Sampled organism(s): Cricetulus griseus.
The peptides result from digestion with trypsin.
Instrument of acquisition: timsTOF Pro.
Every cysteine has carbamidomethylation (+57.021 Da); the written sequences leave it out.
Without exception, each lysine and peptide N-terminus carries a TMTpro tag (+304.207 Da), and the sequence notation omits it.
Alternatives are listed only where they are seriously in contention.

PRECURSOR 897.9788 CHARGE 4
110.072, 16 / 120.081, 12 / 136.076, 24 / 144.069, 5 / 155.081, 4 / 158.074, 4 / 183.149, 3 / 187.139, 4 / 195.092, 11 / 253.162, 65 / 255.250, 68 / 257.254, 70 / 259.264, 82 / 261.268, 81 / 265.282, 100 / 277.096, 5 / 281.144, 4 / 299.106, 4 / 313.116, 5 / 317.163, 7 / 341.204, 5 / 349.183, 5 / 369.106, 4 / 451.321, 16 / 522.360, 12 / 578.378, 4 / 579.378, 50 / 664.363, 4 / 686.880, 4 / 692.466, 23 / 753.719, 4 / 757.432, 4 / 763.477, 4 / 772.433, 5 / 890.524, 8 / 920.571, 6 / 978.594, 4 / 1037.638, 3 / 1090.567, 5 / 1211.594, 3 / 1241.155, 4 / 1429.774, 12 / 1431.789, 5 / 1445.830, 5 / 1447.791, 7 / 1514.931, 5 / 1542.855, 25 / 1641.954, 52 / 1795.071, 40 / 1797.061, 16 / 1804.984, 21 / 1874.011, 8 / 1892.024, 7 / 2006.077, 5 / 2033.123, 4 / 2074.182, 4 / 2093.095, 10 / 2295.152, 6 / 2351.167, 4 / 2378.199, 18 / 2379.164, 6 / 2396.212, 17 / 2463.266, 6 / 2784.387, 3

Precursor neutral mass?
In daltons, 3587.886, from (m/z − 1.00728) × 4.

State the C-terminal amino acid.
It is lysine (K).

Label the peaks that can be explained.
451.321	y1 +K
522.360	y2 +A
579.378	y3 +G
692.466	y4 +L
920.571	y6 +DL
686.880	b10^2+
1429.774	b11 +G
1542.855	b12 +I
1804.984	b14 +VY
1892.024	b15 +S
2006.077	b17 +GG
2093.095	b18 +S
1090.567	b19^2+ +S
2295.152	b20 +D
2396.212	b21 +T
1874.011	b15-H2O
2378.199	b21-H2O
2379.164	b21-NH3
110.072	H immonium
136.076	Y immonium

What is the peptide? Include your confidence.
{"IGTYTGPLQHGIVYSGGSSDTICDLLGAK": "secure"}

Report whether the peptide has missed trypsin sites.
Count: 0.

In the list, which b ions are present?
b10, b11, b12, b14, b15, b17, b18, b19, b20 and b21.